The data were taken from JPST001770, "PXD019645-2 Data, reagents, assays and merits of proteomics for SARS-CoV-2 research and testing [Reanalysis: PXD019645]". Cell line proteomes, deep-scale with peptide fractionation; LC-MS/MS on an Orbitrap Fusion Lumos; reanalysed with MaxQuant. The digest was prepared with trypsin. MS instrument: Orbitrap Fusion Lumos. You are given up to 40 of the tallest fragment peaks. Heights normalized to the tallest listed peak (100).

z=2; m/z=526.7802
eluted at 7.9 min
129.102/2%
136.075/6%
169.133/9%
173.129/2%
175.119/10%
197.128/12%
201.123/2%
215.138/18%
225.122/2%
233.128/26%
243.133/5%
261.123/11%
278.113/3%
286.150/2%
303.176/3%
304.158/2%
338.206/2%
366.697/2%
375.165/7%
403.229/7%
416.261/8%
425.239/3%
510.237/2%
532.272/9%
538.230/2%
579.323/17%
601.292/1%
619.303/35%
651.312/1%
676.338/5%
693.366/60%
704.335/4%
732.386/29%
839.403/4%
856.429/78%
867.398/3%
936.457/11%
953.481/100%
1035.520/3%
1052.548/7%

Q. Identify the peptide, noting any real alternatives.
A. VPYNYLQR
Confidence in the match: secure, 99%
Alternative assignments: none

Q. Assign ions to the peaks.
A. [(953.481, "y7"), (856.429, "y6"), (693.366, "y5"), (233.128, "internal PY-CO"), (579.323, "y4"), (197.128, "b2"), (936.457, "y7-NH3"), (261.123, "internal PY"), (175.119, "y1"), (169.133, "a2"), (416.261, "y3"), (375.165, "internal PYN"), (1052.548, "p"), (136.075, "immonium Y"), (676.338, "y5-NH3"), (839.403, "y6-NH3"), (303.176, "y2"), (278.113, "internal YN"), (538.230, "internal PYNY"), (286.150, "y2-NH3"), (651.312, "internal PYNYL")]

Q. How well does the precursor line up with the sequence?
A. +0.7 ppm, based on a calculated m/z of 526.7798.

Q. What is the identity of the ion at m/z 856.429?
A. Ion: y6. m/z: 856.429. Corresponds to the last 6 residues (YNYLQR), charge 1+.

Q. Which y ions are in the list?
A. y1, y2, y3, y4, y5, y6 and y7.

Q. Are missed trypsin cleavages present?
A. No site was missed.